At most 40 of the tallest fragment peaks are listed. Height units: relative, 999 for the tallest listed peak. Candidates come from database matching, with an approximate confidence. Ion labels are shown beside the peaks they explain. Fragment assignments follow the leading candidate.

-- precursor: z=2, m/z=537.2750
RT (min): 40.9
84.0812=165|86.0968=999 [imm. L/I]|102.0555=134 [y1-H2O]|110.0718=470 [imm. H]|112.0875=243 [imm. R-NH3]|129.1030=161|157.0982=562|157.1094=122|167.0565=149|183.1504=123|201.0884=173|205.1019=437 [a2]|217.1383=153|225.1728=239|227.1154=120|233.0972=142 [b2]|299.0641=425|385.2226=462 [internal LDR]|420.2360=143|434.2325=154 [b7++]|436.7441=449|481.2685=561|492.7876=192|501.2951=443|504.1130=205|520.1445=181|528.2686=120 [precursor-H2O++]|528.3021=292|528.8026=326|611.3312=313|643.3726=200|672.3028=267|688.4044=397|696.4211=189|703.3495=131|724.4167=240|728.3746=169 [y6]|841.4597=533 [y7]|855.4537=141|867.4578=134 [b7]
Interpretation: TMLDRLHST
How sure: highly likely, 90%
Mods: none
Calculated mass: 1072.5335 Da
Mass error: +1.8 ppm
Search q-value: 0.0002
Organism: Homo sapiens
Neutral mass: 1072.535 Da
Residues whose order the peaks leave open: T1-M2, D4-H7, S8-T9

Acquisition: Species of origin: Homo sapiens. Note that the peptides were measured with no protease digestion. The spectra come from Orbitrap Fusion, and fragmentation was by HCD.